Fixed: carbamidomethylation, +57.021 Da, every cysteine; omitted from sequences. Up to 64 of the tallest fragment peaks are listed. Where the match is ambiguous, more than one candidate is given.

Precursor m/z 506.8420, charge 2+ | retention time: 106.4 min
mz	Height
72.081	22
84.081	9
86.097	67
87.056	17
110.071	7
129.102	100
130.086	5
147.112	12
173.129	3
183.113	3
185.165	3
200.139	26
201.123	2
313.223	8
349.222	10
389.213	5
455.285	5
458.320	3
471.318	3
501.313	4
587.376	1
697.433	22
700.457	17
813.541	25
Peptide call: AKIIEVLVK 99%
Mods: none; Calculated mass: 1011.6692 Da; Error: +0.2 ppm; Cleavages seen: 5 of 8; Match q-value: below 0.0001; Source protein: Acetyltransferase component of pyruvate dehydrogenase complex (aceF, Q88QZ6); Protein positions: 131-139; Order not fixed by the main ion series: E5-V8
Marked peaks:
* 72.081 = immonium V
* 84.081 = immonium K-NH3
* 86.097 = immonium L/I
* 129.102 = y1-H2O
* 130.086 = y1-NH3
* 147.112 = y1
* 183.113 = b2-NH3
* 200.139 = b2
* 313.223 = b3
* 455.285 = IIEV internal
* 471.318 = y8++
* 587.376 = y5
* 700.457 = y6
* 813.541 = y7

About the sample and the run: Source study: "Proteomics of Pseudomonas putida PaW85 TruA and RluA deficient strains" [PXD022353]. Sample source (organism): Pseudomonas putida KT2440. Experimental condition: strain: PaW85 (KT2440 isogenic); material: whole cells; genotype: wild type; medium: M9 glucose + casamino acids; time: mid-log phase. The digest was prepared with trypsin. Note that the instrument was LTQ Orbitrap XL.